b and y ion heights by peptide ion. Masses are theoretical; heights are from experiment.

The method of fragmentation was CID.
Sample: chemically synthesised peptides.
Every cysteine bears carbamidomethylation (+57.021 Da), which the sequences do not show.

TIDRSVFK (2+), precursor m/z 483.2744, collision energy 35
  147.113(15) <y1>
  215.139(10) <b2>
  294.181(33) <y2>
  318.695(14) <y5^2>
  330.166(12) <b3>
  336.687(2) <b6^2>
  376.208(8) <y6^2>
  393.250(2) <y3>
  410.222(1) <b7^2>
  432.751(11) <y7^2>
  573.299(5) <b5>
  636.383(28) <y5>
  672.367(72) <b6>
  751.410(48) <y6>
  819.436(100) <b7>
  864.494(2) <y7>

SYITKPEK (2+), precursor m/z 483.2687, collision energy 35
  147.113(4) <y1>
  251.103(52) <b2>
  276.155(2) <y2>
  297.168(1) <b5^2>
  358.221(41) <y6^2>
  364.187(6) <b3>
  373.208(25) <y3>
  410.216(6) <b7^2>
  439.753(22) <y7^2>
  465.234(67) <b4>
  501.303(24) <y4>
  593.329(4) <b5>
  602.351(81) <y5>
  690.382(1) <b6>
  715.435(100) <y6>
  819.425(13) <b7>
  878.498(1) <y7>

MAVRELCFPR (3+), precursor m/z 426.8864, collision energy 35
  175.119(11) <y1>
  203.085(11) <b2>
  272.172(5) <y2>
  290.139(2) <y4^2>
  302.153(2) <b3>
  350.694(4) <b6^2>
  411.202(39) <y6^2>
  419.240(9) <y3>
  489.253(18) <y7^2>
  504.244(2) <b8^2>
  538.787(85) <y8^2>
  574.306(100) <y9^2>
  579.271(11) <y4>
  587.297(1) <b5>
  700.381(2) <b6>

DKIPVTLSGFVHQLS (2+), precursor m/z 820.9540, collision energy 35
  244.129(5) <b2>
  347.193(2) <y3>
  357.213(29) <b3>
  454.266(2) <b4>
  484.251(9) <y4>
  544.790(1) <y10^2>
  553.334(8) <b5>
  579.332(2) <b11^2>
  583.320(5) <y5>
  594.325(1) <y11^2>
  642.851(8) <y12^2>
  647.861(6) <b12^2>
  654.382(9) <b6>
  699.393(18) <y13^2>
  711.891(46) <b13^2>
  730.388(5) <y6>
  763.440(29) <y14^2>
  767.466(24) <b7>
  768.433(100) <b14^2>
  787.410(14) <y7>
  854.498(6) <b8>
  874.442(22) <y8>
  911.520(4) <b9>
  987.526(9) <y9>
  1058.588(5) <b10>
  1088.573(18) <y10>
  1157.656(10) <b11>
  1187.642(3) <y11>
  1284.695(100) <y12>
  1294.715(7) <b12>
  1397.779(5) <y13>